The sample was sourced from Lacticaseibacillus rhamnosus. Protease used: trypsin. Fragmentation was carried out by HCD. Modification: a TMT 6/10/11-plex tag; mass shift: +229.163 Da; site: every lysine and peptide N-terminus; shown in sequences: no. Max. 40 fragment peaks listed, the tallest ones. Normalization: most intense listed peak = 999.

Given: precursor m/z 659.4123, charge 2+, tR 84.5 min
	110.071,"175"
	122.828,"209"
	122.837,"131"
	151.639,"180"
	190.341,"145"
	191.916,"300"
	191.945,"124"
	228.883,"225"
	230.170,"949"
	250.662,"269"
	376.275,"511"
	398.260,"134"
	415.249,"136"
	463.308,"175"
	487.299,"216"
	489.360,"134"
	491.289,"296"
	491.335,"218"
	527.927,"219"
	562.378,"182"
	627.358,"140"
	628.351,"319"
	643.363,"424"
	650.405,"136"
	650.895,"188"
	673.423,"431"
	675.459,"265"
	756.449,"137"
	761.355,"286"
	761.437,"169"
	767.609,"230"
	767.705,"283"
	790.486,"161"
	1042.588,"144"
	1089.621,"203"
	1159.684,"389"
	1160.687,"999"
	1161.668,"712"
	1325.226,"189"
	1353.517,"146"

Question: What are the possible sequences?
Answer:
  GQLDIVSK | firm, 99%

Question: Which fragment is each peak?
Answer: 376.275 [y1]; 463.308 [y2]; 562.378 [y3]; 675.459 [y4]; 790.486 [y5]; 415.249 [b2]; 643.363 [b4]; 756.449 [b5]; 650.405 [parent-18^2+]; 650.895 [parent-17^2+]; 230.170 [cleaved tag]

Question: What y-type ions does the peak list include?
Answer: y1, y2, y3, y4 and y5.